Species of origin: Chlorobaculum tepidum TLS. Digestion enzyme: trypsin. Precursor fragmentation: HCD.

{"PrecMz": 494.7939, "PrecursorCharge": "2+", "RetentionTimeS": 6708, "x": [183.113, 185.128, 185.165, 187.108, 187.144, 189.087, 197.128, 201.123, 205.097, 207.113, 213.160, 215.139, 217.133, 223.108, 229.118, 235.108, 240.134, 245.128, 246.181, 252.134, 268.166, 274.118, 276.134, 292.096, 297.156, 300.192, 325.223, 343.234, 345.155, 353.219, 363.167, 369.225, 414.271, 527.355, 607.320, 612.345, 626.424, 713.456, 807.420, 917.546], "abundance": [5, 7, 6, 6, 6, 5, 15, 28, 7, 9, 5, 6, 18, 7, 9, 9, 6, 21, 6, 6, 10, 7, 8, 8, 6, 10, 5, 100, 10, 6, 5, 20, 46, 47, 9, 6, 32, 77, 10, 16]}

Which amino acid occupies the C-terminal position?
Lysine (K).

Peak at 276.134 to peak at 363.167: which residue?
Spacing 87.033 -> serine (S), residue mass 87.032.

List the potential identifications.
{"AGFSVLAPVK": "firm"}

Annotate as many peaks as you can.
185.128 LA internal | 185.165 VL-CO internal | 187.108 SV internal | 197.128 PV internal | 205.097 GF internal | 207.113 FS-CO internal | 213.160 VL internal | 235.108 FS internal | 246.181 y2 | 268.166 APV internal | 276.134 b3 | 300.192 SVL internal | 325.223 y3-H2O | 343.234 y3 | 345.155 b4-H2O | 363.167 b4 | 414.271 y4 | 527.355 y5 | 626.424 y6 | 713.456 y7 | 917.546 y9